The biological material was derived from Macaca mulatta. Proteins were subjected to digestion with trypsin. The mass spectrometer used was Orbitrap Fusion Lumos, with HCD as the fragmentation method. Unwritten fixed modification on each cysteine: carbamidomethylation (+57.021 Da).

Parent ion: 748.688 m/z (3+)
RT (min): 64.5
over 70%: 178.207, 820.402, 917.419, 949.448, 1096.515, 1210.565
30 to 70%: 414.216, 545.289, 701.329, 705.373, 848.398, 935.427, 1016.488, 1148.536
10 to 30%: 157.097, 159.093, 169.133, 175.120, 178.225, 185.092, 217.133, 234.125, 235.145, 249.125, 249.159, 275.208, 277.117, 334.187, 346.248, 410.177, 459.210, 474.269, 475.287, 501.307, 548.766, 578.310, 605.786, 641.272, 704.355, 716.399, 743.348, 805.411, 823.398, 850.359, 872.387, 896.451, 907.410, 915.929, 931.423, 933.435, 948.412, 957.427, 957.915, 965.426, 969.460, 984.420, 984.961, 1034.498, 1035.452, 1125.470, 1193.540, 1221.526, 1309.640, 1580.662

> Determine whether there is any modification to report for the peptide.
Negative.

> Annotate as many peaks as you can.
249.13 = internal FE-28, 249.16 = a(2), 275.21 = y(2), 277.12 = internal FE, 346.25 = y(3), 414.22 = b(3), 459.21 = b(8)-18^2+, 475.29 = y(4), 548.77 = y(9)^2+, 605.79 = y(10)^2+, 701.33 = b(6), 705.37 = y(6), 820.40 = y(7), 848.40 = b(7), 907.41 = y(16)-17^2+, 915.93 = y(16)^2+, 917.42 = b(8)-18, 935.43 = b(8), 949.45 = y(8), 1016.49 = b(9)-18, 1034.50 = b(9), 1096.52 = y(9), 1148.54 = b(10), 1193.54 = y(10)-17, 1210.57 = y(10), 1309.64 = y(11)

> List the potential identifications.
LYHSEAFSVNFEDTEEAKK
Posterior probability: 99%